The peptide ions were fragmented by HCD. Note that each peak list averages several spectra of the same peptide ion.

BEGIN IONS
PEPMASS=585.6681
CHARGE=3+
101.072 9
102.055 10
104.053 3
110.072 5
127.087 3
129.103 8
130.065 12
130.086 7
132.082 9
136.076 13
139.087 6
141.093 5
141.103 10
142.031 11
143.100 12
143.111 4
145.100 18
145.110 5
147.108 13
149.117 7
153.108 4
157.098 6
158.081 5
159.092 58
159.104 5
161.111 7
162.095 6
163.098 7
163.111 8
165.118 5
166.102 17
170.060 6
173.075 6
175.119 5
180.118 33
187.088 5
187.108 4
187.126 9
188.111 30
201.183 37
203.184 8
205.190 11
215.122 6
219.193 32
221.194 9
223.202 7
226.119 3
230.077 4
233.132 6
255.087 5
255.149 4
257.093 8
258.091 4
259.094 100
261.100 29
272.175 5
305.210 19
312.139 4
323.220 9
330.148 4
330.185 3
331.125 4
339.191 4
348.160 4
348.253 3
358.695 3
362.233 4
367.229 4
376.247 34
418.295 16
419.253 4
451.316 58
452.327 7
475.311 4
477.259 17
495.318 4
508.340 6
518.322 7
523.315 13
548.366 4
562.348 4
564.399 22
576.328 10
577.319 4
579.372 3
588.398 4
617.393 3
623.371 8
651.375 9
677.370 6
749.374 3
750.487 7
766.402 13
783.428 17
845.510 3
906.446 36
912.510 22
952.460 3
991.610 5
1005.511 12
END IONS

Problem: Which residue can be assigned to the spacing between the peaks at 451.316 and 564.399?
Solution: They sit 113.083 apart, and that matches leucine or isoleucine (L/I) (residue mass 113.084).

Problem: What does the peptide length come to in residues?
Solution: The peptide is 11 residues long.

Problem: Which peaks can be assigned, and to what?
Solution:
  159.092 Imm-W
  451.316 y_1+
  906.446 b_7+
  564.399 y_2+
  305.210 whole tag
  477.259 b_2+
  1005.511 b_8+
  576.328 b_3+
  452.327 y_1+ isotope
  677.370 b_4+
  331.125 int. TGGD
  230.077 int. GGD
  367.229 y_3-NH3++
  362.233 b_1+

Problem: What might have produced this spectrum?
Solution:
* [+304.2054]-GDVTGGDVWLK[+304.2054] (99%)

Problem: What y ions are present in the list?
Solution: y1 and y2.

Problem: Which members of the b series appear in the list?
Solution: b1, b2, b3, b4, b7 and b8.

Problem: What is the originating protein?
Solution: Intermembrane phospholipid transporter YhdP (yhdP, P46474), residues 254 to 264.

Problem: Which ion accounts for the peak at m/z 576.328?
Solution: It is b_3+ at m/z 576.328: the first 3 residues (GDV), charge 1+.